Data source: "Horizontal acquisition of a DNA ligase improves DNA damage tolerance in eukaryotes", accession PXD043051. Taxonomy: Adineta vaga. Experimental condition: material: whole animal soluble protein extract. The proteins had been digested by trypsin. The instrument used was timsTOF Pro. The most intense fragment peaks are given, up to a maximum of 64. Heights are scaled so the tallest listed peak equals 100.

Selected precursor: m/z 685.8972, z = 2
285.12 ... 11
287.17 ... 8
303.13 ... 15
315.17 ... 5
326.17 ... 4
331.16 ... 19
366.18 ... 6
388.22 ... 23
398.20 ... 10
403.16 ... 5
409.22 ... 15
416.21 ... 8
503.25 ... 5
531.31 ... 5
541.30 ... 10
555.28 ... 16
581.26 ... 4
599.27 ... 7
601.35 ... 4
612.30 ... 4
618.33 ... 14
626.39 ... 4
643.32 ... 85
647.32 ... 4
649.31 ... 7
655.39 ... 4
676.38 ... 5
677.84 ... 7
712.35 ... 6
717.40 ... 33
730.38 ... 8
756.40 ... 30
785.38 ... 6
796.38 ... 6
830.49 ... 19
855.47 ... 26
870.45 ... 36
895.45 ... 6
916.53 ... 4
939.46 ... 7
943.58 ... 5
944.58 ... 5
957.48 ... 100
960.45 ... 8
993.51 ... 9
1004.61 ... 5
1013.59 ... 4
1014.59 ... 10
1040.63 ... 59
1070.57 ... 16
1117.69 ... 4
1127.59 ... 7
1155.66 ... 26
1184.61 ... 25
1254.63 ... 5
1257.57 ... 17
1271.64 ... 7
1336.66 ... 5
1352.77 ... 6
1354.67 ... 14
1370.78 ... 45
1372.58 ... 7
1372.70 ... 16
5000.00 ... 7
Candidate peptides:
  SKDPLIVSLGWR (0.99)
Mods: none
Precursor error: +5.9 ppm
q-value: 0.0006
Labelled peaks:
285.12 ... 11 n/a
287.17 ... 8 n/a
303.13 ... 15 n/a
315.17 ... 5 n/a
326.17 ... 4 n/a
331.16 ... 19 b(3)
366.18 ... 6 n/a
388.22 ... 23 n/a
398.20 ... 10 n/a
403.16 ... 5 n/a
409.22 ... 15 n/a
416.21 ... 8 n/a
503.25 ... 5 n/a
531.31 ... 5 y(4)
541.30 ... 10 b(5)
555.28 ... 16 n/a
581.26 ... 4 n/a
599.27 ... 7 n/a
601.35 ... 4 n/a
612.30 ... 4 n/a
618.33 ... 14 y(5)
626.39 ... 4 n/a
643.32 ... 85 n/a
647.32 ... 4 n/a
649.31 ... 7 n/a
655.39 ... 4 n/a
676.38 ... 5 n/a
677.84 ... 7 n/a
712.35 ... 6 n/a
717.40 ... 33 y(6)
730.38 ... 8 n/a
756.40 ... 30 n/a
785.38 ... 6 n/a
796.38 ... 6 n/a
830.49 ... 19 y(7)
855.47 ... 26 n/a
870.45 ... 36 n/a
895.45 ... 6 n/a
916.53 ... 4 n/a
939.46 ... 7 n/a
943.58 ... 5 y(8)
944.58 ... 5 y(8) isotope
957.48 ... 100 n/a
960.45 ... 8 n/a
993.51 ... 9 n/a
1004.61 ... 5 n/a
1013.59 ... 4 n/a
1014.59 ... 10 n/a
1040.63 ... 59 y(9)
1070.57 ... 16 n/a
1117.69 ... 4 n/a
1127.59 ... 7 n/a
1155.66 ... 26 y(10)
1184.61 ... 25 n/a
1254.63 ... 5 n/a
1257.57 ... 17 n/a
1271.64 ... 7 n/a
1336.66 ... 5 n/a
1352.77 ... 6 n/a
1354.67 ... 14 n/a
1370.78 ... 45 precursor
1372.58 ... 7 n/a
1372.70 ... 16 n/a
5000.00 ... 7 n/a
Probable co-eluting peptide: TSGGISNISFSFR (2+, m/z 686.85): b(4) 303.13, y(3) 409.22, b(5) 416.21, y(5) 643.32, b(8) 730.38, y(6) 756.40, y(7) 870.45, y(8) 957.48, y(9) 1070.57, y(10) 1127.59, y(11) 1184.61, y(12) 1271.64